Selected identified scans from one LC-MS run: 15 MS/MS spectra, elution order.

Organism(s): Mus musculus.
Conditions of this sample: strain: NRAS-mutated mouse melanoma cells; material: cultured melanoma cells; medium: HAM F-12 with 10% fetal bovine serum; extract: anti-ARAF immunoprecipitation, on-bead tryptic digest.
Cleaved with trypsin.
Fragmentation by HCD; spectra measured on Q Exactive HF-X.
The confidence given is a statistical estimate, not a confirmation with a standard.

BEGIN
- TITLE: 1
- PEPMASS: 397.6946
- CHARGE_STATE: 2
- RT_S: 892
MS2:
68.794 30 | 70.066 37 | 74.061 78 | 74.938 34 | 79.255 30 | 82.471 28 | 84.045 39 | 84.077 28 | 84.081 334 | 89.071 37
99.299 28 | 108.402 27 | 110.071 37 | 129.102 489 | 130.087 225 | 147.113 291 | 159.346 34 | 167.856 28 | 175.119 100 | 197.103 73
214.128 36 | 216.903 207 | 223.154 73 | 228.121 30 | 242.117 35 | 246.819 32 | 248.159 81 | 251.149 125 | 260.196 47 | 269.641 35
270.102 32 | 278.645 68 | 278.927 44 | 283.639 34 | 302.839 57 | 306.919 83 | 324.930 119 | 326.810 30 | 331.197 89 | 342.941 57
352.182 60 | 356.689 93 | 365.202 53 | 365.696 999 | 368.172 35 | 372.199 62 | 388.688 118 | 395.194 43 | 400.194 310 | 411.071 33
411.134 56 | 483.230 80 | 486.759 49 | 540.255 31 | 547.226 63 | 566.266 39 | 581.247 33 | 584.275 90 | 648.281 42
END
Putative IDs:
- GRADM(ox)TK (very high)
Modifications: oxidation on M5; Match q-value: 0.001; Order not fixed by the main ion series: G1-R2, A3-D4
Marked peaks: y1 +K (147.113) | y2 +T (248.159) | y3 +M(ox) (395.194) | b2 +GR (214.128) | b4 +AD (400.194) | b5 +M(ox) (547.226) | b6 +T (648.281) | y1-H2O (129.102) | y1-NH3 (130.087) | y3-CH4SO (331.197) | b2-NH3 (197.103) | b5-CH4SO (483.230) | b6-CH4SO (584.275) | a4 (372.199) | p-CH4SO++ (365.696) | p-H2O++ (388.688) | imm. T (74.061) | imm. K-NH3 (84.081)

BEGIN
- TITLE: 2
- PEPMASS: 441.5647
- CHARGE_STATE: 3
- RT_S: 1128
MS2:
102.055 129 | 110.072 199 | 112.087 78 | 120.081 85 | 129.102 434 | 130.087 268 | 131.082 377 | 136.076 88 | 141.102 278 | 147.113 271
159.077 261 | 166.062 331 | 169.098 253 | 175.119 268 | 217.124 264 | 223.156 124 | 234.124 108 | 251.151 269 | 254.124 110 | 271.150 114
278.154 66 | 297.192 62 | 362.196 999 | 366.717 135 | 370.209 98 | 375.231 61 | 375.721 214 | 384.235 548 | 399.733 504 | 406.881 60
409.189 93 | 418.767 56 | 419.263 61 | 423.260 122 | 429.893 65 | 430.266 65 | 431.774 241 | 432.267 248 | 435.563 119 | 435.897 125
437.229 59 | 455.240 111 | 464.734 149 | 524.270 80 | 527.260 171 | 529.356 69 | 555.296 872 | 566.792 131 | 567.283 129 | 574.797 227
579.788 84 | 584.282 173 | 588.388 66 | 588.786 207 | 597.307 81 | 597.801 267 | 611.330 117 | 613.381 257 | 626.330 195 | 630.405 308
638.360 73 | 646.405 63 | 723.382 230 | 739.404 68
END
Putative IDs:
- NRPSETSRFTK (very high)
Modifications: none; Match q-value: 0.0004; Order not fixed by the main ion series: N1-R2, P3-S4, S7-R8, F9-T10
Marked peaks: y1 +K (147.113) | y5 (638.360) | y6 +T (739.404) | y6++ (370.209) | b2 +NR (271.150) | b4 +PS (455.240) | b5 +E (584.282) | b8++ +TSR (464.734) | b10++ +FT (588.786) | y1-H2O (129.102) | y1-NH3 (130.087) | b2-NH3 (254.124) | b4-H2O (437.229) | b10-H2O++ (579.788) | p-H2O+++ (435.563) | p-NH3+++ (435.897) | imm. E (102.055) | imm. R-NH3 (112.087) | imm. F (120.081)

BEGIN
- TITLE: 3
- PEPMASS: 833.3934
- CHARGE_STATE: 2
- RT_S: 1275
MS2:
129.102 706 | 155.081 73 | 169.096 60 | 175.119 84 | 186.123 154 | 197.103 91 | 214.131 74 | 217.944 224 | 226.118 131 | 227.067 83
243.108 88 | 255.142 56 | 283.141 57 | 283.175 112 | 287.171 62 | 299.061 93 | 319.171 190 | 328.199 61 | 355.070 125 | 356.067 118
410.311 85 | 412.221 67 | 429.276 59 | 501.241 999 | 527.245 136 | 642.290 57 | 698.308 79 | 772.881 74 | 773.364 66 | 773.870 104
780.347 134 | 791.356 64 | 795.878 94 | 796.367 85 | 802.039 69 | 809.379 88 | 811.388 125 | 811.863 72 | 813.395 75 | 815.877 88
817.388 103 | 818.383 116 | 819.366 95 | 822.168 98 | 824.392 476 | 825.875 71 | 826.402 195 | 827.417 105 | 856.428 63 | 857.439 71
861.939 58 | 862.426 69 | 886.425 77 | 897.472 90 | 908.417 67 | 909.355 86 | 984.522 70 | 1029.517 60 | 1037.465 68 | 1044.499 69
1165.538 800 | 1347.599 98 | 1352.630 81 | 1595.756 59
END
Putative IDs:
- GRTADGSLQSASSEGSR (high)
Modifications: none; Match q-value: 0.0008; Order not fixed by the main ion series: G1-R2, T3-D5, G6-L8, S10-A11, S12-E14, G15-S16
Marked peaks: y1 +R (175.119) | y3 +GS (319.171) | y8 (780.347) | y9 +Q (908.417) | y12 +GSL (1165.538) | b2 +GR (214.131) | b5 +TAD (501.241) | b9 (886.425) | b11 +SA (1044.499) | b14 +SSE (1347.599) | y16-H2O++ (795.878) | y16-NH3++ (796.367) | b2-NH3 (197.103) | p-H2O++ (824.392)

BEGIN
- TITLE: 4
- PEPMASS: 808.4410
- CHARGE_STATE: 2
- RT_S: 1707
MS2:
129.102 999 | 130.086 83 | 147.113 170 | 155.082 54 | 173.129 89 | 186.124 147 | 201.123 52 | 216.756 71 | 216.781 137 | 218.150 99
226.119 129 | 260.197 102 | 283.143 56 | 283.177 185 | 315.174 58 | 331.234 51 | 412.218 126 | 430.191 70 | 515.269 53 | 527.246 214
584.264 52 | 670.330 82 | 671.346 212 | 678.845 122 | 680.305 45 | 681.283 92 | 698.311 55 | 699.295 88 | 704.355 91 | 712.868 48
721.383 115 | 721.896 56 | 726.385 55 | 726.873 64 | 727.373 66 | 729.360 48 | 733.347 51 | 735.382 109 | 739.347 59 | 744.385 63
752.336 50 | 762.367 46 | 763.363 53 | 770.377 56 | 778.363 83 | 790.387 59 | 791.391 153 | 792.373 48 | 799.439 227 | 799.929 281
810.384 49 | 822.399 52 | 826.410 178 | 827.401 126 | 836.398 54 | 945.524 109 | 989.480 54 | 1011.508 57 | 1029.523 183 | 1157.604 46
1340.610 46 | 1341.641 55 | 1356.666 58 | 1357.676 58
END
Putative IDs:
- ASRIQDKLNSNELK (high)
Modifications: none; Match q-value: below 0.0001; Order not fixed by the main ion series: A1-R3, I4-D6, N9-E12
Marked peaks: y1 +K (147.113) | y2 +L (260.197) | y6 (704.355) | y8 +KL (945.524) | b3 +ASR (315.174) | b6 +IQD (671.346) | b7 +K (799.439) | b12 (1356.666) | b12++ (678.845) | b13++ +L (735.382) | y1-H2O (129.102) | y1-NH3 (130.086) | b12-NH3++ (670.330) | b13-H2O++ (726.385) | b13-NH3++ (726.873) | p-NH3++ (799.929) | b13-NH3++ 13C (727.373) | b12 13C (1357.676)

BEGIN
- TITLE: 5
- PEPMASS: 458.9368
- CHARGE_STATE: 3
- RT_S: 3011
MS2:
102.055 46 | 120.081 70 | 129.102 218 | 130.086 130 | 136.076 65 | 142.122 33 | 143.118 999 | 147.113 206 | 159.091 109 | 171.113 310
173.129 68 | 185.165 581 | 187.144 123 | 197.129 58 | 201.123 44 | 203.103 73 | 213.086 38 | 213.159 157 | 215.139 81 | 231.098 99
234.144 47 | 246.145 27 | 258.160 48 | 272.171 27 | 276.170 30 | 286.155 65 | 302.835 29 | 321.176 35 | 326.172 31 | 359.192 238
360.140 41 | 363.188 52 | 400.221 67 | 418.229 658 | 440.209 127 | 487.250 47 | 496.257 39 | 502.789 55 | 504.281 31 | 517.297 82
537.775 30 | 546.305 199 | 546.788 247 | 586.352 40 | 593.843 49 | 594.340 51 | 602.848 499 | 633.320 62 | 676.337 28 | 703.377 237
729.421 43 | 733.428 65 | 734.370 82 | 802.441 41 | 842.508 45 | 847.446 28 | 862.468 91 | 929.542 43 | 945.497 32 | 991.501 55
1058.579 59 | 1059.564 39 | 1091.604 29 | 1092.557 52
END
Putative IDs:
- AVLSSLRTALSEK (high)
Modifications: none; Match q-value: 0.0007; Order not fixed by the main ion series: A1-V2, S5-L10, S11-E12
Marked peaks: y1 +K (147.113) | y3 +SE (363.188) | y9++ (502.789) | y10 +S (1091.604) | y10++ (546.305) | y11++ +L (602.848) | b2 +AV (171.113) | y1-H2O (129.102) | y1-NH3 (130.086) | y11-H2O++ (593.843) | y11-NH3++ (594.340) | a2 (143.118) | imm. E (102.055)
Apparently also in the isolation window: LVWVPSSK [z=2] - b2 (213.159) | y2 (234.144) | y3 (321.176) | y4 (418.229) | y5 (517.297) | y6 (703.377) | y7 (802.441)

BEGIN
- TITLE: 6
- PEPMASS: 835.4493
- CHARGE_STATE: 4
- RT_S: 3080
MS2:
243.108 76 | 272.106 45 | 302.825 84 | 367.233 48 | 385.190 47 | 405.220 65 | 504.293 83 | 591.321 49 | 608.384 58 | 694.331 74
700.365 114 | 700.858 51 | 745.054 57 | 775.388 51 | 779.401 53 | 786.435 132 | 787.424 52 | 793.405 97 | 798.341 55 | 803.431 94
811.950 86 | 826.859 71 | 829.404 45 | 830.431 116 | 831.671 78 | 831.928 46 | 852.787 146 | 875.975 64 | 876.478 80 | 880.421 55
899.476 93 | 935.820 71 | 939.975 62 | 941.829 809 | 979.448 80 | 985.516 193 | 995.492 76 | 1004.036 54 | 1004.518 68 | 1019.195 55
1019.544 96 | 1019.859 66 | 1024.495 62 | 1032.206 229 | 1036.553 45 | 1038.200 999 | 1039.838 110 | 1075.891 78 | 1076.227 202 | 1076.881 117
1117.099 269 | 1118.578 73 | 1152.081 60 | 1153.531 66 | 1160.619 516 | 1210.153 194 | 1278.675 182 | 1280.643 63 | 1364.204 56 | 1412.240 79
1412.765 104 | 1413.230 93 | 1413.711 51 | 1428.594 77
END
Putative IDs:
- LIGTMPGIHVSPEQQQQQLHSLREQVRTK (high)
Modifications: none; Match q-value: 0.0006; Order not fixed by the main ion series: P6-I8, P12-E13, Q17-K29
Marked peaks: y13++ (811.950) | y14++ +Q (875.975) | y16++ +QQ (1004.036) | y18++ +PE (1117.099) | y18+++ (745.054) | y19++ +S (1160.619) | y20++ +V (1210.153) | y21++ +H (1278.675) | y21+++ (852.787) | y24++ +PGI (1412.240) | y24+++ (941.829) | y25+++ +M (985.516) | y26+++ +T (1019.195) | y27+++ +G (1038.200) | y28+++ +I (1075.891) | b10 (1019.544) | y13-NH3++ (803.431) | y19-NH3++ (1152.081) | b4-H2O (367.233) | internal-PGIH (405.220) | internal-PGIHV (504.293) | internal-PGIHVS (591.321) | y14++ 13C (876.478) | y28+++ 13C (1076.227)

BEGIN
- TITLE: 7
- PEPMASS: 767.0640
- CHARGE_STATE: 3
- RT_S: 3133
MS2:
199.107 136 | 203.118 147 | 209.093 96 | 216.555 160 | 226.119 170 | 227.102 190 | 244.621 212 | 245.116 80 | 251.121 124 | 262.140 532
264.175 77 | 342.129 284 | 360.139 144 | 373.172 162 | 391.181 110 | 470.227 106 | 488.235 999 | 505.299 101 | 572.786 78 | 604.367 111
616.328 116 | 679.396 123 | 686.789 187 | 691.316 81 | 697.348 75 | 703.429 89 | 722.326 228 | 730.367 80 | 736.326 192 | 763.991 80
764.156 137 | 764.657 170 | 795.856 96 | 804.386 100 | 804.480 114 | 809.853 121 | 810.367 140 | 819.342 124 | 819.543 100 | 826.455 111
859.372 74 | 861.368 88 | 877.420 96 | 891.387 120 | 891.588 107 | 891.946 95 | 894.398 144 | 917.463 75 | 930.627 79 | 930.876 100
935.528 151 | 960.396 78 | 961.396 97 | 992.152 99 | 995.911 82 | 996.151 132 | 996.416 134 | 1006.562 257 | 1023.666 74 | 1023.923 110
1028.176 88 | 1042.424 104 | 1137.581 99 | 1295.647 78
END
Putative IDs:
- LPHAGEAQLSGTMAMTVVTKEK (high)
Modifications: none; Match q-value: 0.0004; Order not fixed by the main ion series: L1-Q8, L9-S10, G11-T12, T19-K22
Marked peaks: y4 (505.299) | y5 +V (604.367) | y6 +V (703.429) | y7 +T (804.480) | y8 +M (935.528) | y9 +A (1006.562) | y10 +M (1137.581) | y12 +GT (1295.647) | b8 (804.386) | b12-H2O++ (572.786)

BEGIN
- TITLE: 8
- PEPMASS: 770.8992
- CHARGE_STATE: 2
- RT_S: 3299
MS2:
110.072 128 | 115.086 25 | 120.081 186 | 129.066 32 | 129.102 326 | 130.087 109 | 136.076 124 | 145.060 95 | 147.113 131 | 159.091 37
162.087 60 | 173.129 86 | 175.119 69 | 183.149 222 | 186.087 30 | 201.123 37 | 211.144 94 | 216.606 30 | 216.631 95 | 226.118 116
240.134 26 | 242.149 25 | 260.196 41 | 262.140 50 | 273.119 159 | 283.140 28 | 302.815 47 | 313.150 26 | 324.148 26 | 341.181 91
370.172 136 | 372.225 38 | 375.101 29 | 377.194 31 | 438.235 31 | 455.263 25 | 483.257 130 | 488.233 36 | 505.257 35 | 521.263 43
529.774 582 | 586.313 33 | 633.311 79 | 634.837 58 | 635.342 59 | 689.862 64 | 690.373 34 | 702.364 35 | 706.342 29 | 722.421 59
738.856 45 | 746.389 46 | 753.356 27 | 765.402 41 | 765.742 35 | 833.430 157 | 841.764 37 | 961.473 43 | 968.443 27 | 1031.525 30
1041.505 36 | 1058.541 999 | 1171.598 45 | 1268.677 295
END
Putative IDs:
- SGQPLPQSIQQAMR (very high)
Modifications: none; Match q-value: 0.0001; Order not fixed by the main ion series: S1-G2, P6-Q7, A12-M13
Marked peaks: y1 +R (175.119) | y3 +AM (377.194) | y4 +Q (505.257) | y5 +Q (633.311) | y6 +I (746.389) | y7 +S (833.430) | y9 +PQ (1058.541) | y9++ (529.774) | y10++ +L (586.313) | y11 +P (1268.677) | y11++ (634.837) | b2 +SG (145.060) | b3 +Q (273.119) | b4 +P (370.172) | b5 +L (483.257) | y4-NH3 (488.233) | y9-NH3 (1041.505) | y9-NH3++ (521.263) | y12-H2O++ (689.862) | a5 (455.263) | internal-SI-CO (173.129) | internal-PL-CO (183.149) | internal-GQ (186.087) | internal-SI (201.123) | internal-PL (211.144) | internal-QP (226.118) | internal-IQ (242.149) | internal-GQP (283.140) | internal-PQS (313.150) | y11++ 13C (635.342)

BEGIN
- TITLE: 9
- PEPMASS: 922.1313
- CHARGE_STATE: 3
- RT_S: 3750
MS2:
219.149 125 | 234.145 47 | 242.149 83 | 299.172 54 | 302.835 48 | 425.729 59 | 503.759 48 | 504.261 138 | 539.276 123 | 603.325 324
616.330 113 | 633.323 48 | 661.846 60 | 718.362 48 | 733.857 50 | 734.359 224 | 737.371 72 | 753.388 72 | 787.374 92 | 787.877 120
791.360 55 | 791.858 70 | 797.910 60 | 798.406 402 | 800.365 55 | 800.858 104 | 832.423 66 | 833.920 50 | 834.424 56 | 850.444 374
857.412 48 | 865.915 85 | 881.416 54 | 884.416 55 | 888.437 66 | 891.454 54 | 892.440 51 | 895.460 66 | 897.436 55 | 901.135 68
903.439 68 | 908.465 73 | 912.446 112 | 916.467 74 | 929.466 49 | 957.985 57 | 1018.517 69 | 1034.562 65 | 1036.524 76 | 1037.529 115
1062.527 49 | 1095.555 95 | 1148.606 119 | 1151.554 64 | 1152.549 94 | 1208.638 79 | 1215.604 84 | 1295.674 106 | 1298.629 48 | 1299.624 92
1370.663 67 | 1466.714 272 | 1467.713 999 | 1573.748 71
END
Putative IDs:
- NRHSLEISSALNM(ox)FNIAPHGPDISK (very high)
Modifications: oxidation on M13; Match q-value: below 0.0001; Order not fixed by the main ion series: N1-E6, S8-A10, I16-A17, G20-I23, S24-K25
Marked peaks: y2 +SK (234.145) | y6 (616.330) | y7 +H (753.388) | y10 +IAP (1034.562) | y11 +N (1148.606) | y12 +F (1295.674) | b6 (737.371) | b7++ +I (425.729) | b10 +SSA (1095.555) | b11 +L (1208.638) | b12++ +N (661.846) | b15++ +M(ox)FN (865.915) | b17++ +IA (957.985) | b9-H2O++ (503.759) | b10-H2O++ (539.276) | b15-NH3++ (857.412) | internal-ALN (299.172)

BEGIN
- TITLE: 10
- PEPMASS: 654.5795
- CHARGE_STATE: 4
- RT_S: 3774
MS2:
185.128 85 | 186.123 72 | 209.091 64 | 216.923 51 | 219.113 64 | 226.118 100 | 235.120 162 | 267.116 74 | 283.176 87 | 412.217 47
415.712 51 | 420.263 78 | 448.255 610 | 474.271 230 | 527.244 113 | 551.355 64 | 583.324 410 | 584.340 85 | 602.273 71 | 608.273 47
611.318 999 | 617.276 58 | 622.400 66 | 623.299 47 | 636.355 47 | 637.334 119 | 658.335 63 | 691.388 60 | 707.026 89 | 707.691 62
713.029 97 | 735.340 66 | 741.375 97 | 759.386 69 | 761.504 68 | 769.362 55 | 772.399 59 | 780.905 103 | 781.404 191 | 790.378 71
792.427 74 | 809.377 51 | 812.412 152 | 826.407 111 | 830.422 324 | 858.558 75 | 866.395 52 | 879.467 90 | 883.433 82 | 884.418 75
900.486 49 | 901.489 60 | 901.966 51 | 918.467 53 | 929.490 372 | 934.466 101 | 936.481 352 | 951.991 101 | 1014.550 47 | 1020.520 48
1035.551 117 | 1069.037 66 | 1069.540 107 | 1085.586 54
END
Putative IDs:
- LAYMPHTFFIGDHANMFPHLKK (high)
Modifications: none; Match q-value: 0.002; Order not fixed by the main ion series: L1-A2, Y3-M4, T7-I10, G11-H13, N15-F17, P18-K22
Marked peaks: y5 (622.400) | y8 +NMF (1014.550) | y9 +A (1085.586) | y16++ (951.991) | y17++ +H (1020.520) | y18++ +P (1069.037) | y18+++ (713.029) | b2 +LA (185.128) | b10++ (611.318) | y18++ 13C (1069.540)

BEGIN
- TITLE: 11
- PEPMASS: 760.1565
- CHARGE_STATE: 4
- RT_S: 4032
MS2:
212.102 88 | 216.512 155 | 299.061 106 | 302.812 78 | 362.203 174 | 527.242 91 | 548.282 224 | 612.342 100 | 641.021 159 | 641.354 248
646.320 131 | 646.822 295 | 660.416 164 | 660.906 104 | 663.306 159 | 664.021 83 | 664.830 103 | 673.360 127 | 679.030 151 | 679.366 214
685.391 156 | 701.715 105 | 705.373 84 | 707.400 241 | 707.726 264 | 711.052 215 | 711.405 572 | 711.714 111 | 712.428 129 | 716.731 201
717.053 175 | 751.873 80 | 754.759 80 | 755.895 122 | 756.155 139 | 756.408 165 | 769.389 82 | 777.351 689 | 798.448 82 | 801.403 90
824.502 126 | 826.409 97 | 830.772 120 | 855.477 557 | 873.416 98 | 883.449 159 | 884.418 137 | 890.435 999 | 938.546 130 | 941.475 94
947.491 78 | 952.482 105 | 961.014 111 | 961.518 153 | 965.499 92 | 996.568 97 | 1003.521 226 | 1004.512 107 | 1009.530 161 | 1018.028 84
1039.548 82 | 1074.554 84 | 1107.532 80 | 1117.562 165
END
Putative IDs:
- VDRLAGVINFQRPKDPNNLLNDWSQK (very high)
Modifications: none; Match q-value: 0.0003; Order not fixed by the main ion series: V1-G6, F10-R12, P13-D15, P16-N17, S24-K26
Marked peaks: y3 +SQK (362.203) | y4 +W (548.282) | y5 +D (663.306) | y6 +N (777.351) | y7 +L (890.435) | y8 +L (1003.521) | y9 +N (1117.562) | y11++ +PN (664.830) | b6 (612.342) | b7 +V (711.405) | b8 +I (824.502) | b9 +N (938.546) | b12++ +FQR (685.391) | b15++ +PKD (855.477) | b17++ +PN (961.014) | b17+++ (641.021) | b18++ +N (1018.028) | b18+++ (679.030) | b19+++ +L (716.731) | b22+++ +LND (830.772) | y7-NH3 (873.416) | y14-NH3++ (826.409) | b18-NH3++ (1009.530) | p-NH3++++ (755.895) | internal-PN (212.102) | b17+++ 13C (641.354) | b18+++ 13C (679.366) | b17++ 13C (961.518)

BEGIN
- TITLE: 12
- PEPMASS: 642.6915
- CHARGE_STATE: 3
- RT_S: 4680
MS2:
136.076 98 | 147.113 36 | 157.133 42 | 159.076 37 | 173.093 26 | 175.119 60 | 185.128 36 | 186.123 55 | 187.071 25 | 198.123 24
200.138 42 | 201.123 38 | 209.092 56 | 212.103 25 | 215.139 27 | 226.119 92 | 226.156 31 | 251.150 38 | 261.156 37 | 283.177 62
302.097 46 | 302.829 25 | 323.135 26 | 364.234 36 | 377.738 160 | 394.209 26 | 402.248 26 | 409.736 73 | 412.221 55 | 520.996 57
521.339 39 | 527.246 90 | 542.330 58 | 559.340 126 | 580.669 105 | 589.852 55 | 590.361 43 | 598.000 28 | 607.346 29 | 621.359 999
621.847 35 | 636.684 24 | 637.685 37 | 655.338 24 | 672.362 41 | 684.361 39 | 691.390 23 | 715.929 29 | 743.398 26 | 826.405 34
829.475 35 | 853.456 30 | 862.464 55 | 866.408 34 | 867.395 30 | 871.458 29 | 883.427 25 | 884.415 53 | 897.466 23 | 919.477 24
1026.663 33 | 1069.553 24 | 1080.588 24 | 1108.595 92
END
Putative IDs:
- ADDLLRPVLDM(ox)LRGVAR (high)
Modifications: oxidation on M11; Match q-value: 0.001; Order not fixed by the main ion series: A1-D2, L4-R6, P7-D10, M11-R13, G14-A16
Marked peaks: y1 +R (175.119) | y4 +GVA (402.248) | y7++ +M(ox)LR (409.736) | y11++ (621.847) | y14+++ +LLR (542.330) | y15+++ +D (580.669) | b2 +AD (187.071) | b3 +D (302.097) | b6 +LLR (684.361) | b10 (1108.595) | y7-CH4SO++ (377.738) | y11-CH4SO++ (589.852) | y12-NH3++ (691.390) | b8-H2O (862.464) | a2 (159.076) | p-CH4SO+++ (621.359) | p-H2O+++ (636.684)

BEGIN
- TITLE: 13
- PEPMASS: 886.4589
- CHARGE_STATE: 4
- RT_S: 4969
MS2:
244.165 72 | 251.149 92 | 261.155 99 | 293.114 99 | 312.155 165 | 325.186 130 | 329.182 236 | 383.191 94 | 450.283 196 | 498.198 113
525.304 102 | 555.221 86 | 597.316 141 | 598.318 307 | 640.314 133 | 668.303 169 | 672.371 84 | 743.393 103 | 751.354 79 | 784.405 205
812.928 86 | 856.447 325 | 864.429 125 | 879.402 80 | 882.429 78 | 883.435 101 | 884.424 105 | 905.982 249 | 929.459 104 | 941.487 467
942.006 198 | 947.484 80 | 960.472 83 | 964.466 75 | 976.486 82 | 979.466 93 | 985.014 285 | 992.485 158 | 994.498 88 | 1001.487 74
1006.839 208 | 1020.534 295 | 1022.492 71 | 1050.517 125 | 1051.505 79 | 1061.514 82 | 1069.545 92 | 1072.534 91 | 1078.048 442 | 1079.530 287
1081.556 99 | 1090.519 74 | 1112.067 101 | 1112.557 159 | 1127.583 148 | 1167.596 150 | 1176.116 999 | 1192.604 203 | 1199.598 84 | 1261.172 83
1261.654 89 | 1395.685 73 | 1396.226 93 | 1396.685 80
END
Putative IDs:
- TVQPVPMGPDGLPVDASAVSNNYIQTLGRDFRK (high)
Modifications: none; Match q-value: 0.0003; Order not fixed by the main ion series: T1-Q3, P4-V5, P6-D10, N21-D30, F31-K33
Marked peaks: y3 +FRK (450.283) | y13++ (812.928) | y14++ +S (856.447) | y15++ +V (905.982) | y16++ +A (941.487) | y17++ +S (985.014) | y18++ +A (1020.534) | y19++ +D (1078.048) | y20++ +V (1127.583) | y21++ +P (1176.116) | y21+++ (784.405) | y23++ +GL (1261.172) | y28+++ (1006.839) | b3 +TVQ (329.182) | b5 +PV (525.304) | b10 (1022.492) | b11 +G (1079.530) | b12 +L (1192.604) | y19-NH3++ (1069.545) | y21-NH3++ (1167.596) | b3-NH3 (312.155) | b11-H2O (1061.514) | a10 (994.498) | internal-VQP (325.186) | internal-PDGL (383.191) | internal-PMGPD (498.198) | internal-PMGPDG (555.221)

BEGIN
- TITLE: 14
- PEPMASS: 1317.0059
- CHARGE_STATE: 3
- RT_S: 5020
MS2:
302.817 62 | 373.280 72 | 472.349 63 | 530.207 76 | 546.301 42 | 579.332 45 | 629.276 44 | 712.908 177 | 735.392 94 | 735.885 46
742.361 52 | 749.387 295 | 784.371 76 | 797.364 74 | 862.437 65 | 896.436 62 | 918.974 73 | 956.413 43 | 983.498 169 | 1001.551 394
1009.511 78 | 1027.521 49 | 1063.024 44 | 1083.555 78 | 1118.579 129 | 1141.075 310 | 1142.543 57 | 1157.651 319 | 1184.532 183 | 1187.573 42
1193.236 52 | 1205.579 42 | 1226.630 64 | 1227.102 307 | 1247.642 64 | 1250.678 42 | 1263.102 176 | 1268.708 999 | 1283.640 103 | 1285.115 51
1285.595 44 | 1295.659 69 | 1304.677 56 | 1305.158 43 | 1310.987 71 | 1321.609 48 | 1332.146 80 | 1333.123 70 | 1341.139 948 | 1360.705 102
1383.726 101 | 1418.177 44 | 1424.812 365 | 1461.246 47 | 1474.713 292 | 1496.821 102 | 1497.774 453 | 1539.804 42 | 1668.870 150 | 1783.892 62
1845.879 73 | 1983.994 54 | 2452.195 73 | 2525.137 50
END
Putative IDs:
- RFLELSKEDELHPELESLDGDLDPGLPSTEDVILK (very high)
Modifications: none; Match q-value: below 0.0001; Order not fixed by the main ion series: R1-E4, L5-D9, P13-E14, S17-L18, G20-D21, P24-G25, P27-D31, I33-K35
Marked peaks: y3 +ILK (373.280) | y4 +V (472.349) | y9 (1001.551) | y12 +PGL (1268.708) | y13 +D (1383.726) | y14 +L (1496.821) | y16 +GD (1668.870) | y17 +D (1783.892) | y19 +SL (1983.994) | y23 (2452.195) | y23++ (1226.630) | b4 (546.301) | b9 (1118.579) | b10 +E (1247.642) | b11 +L (1360.705) | b12 +H (1497.774) | b12++ (749.387) | b14++ +PE (862.437) | b15++ +L (918.974) | b16++ +E (983.498) | b18++ +SL (1083.555) | b19++ +D (1141.075) | b21++ +GD (1227.102) | b22++ +L (1283.640) | b23++ +D (1341.139) | b25++ +PG (1418.177) | b26++ +L (1474.713) | y12-H2O (1250.678) | b23-H2O++ (1332.146) | p-H2O+++ (1310.987) | internal-PSTED (530.207) | internal-PSTEDV (629.276)

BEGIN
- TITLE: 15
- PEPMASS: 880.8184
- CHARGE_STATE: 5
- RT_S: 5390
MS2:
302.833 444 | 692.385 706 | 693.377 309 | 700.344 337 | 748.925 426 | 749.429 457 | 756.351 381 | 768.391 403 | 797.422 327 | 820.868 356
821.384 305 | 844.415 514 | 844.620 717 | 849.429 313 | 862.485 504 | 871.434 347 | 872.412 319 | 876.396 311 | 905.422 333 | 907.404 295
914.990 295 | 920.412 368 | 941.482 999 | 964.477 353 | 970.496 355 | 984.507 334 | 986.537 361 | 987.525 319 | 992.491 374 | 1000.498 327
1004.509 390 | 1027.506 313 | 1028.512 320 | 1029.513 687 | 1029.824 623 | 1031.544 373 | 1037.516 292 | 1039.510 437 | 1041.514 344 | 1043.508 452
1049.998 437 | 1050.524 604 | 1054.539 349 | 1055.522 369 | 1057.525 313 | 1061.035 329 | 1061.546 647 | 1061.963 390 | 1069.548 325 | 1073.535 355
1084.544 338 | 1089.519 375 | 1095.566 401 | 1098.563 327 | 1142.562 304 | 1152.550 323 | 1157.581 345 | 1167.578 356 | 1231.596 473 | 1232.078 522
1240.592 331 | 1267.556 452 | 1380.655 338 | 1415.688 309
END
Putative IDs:
- GKPKDNGAIEFTFDLEKETPDEVAQEMIDSGFFHESDVK (high)
Modifications: none; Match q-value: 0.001; Order not fixed by the main ion series: G1-A8, I9-F11, T12-T19, P20-E22, A24-Q25, S30-K39
Marked peaks: y10 (1152.550) | y11 +D (1267.556) | y12 +I (1380.655) | y13++ +M (756.351) | y14++ +E (820.868) | y16++ +AQ (920.412) | b8 (768.391) | b11 +IEF (1157.581) | b19++ (1061.035) | b22++ +PDE (1231.596) | b22+++ (821.384) | y15-NH3++ (876.396) | b19++ 13C (1061.546)